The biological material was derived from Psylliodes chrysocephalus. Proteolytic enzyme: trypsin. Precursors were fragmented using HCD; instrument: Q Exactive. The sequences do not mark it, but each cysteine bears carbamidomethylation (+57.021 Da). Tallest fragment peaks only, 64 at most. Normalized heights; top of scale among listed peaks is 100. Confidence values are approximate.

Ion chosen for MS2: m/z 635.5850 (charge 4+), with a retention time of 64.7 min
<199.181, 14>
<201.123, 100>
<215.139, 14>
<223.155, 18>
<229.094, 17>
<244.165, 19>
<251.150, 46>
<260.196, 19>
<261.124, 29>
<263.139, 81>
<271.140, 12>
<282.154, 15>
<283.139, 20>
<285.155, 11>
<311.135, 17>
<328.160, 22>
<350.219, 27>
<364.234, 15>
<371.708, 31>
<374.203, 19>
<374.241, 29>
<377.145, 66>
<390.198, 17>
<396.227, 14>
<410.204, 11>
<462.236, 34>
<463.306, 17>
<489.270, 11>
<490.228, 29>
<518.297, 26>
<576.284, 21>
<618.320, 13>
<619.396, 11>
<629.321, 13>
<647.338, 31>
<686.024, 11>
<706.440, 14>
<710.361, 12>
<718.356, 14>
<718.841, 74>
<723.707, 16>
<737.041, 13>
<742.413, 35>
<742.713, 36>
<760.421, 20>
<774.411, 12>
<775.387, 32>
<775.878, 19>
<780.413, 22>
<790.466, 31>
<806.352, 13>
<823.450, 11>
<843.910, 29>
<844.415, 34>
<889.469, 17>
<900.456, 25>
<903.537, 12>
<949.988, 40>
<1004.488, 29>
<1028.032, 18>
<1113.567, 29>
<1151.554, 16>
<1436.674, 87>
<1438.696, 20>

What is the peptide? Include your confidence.
SIIGNGVVIHLPGMFDEIEKNEK (very high)

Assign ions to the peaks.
{"b2": 201.123, "internal-IH-CO": 223.155, "internal-GNG": 229.094, "internal-IH": 251.150, "internal-NGV": 271.140, "internal-IGN": 285.155, "internal-GNGV": 328.160, "internal-VIH": 350.219, "internal-IHL": 364.234, "y6-H2O^2": 371.708, "y3": 390.198, "internal-VIHL": 463.306, "y4": 518.297, "y9^2": 576.284, "y5-H2O": 629.321, "y5": 647.338, "y12^2": 718.841, "y19^3": 723.707, "y6-H2O": 742.413, "y20^3": 742.713, "y6": 760.421, "y13^2": 775.387, "y21^3": 780.413, "y14^2": 843.910, "y14^2+i": 844.415, "y7": 889.469, "y15^2": 900.456, "y16^2": 949.988, "y8": 1004.488, "y18^2": 1028.032, "y20^2": 1113.567, "y9": 1151.554, "y12": 1436.674}

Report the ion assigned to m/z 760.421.
Peak at m/z 760.421, assigned y6: the last 6 residues (IEKNEK), charge 1+.

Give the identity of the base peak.
The ion b2 accounts for m/z 201.123: the first 2 residues (SI), charge 1+.